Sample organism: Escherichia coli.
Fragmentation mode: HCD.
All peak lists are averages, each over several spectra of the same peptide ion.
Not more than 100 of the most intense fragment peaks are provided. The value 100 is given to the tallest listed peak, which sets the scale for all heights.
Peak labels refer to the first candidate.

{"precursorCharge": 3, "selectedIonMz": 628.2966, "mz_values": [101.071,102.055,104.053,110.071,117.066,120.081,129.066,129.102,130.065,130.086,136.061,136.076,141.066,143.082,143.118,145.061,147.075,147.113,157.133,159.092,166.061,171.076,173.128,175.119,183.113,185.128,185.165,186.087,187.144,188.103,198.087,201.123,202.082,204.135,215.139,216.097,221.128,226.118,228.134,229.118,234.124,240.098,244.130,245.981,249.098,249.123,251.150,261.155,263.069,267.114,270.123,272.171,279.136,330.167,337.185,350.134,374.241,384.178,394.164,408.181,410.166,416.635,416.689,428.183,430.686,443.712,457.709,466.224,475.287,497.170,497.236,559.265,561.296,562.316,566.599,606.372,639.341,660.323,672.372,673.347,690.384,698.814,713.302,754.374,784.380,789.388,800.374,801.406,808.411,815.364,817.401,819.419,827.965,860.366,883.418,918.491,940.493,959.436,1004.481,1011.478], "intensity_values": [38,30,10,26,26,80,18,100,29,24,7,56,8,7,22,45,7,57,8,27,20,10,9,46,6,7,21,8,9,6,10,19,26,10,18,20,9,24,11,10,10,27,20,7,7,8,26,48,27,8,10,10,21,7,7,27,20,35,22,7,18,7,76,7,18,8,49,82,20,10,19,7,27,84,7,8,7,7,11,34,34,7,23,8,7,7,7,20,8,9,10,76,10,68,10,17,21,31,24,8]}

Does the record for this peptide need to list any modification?
Yes, as follows: carbamidomethylation on S1.

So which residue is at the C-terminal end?
K = lysine.

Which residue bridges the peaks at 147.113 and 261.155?
Observed 114.042, residue mass 114.043, matched to asparagine (N).

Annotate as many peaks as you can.
147.113	y1
261.155	y2
374.241	y3
475.287	y4
562.316	y5
690.384	y6
819.419	y7
918.491	y8
202.082	b2
129.102	y1-H2O
130.086	y1-NH3
244.130	y2-NH3
672.372	y6-H2O
673.347	y6-NH3
801.406	y7-H2O
117.066	a1
186.087	internal GGA
101.071	imm(Q)
102.055	imm(E)
104.053	imm(M)
120.081	imm(F)
159.092	imm(W)

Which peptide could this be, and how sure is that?
S(+57.02)GGAWMGNFVEQSTLNK, probability 99%

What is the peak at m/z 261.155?
The m/z 261.155 peak is y2, meaning the last 2 residues (NK), charge 1+.

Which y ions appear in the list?
y1, y2, y3, y4, y5, y6, y7 and y8.

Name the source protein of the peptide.
Dipeptidyl carboxypeptidase (dcp, P24171), residues 422 to 438.

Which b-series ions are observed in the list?
b2.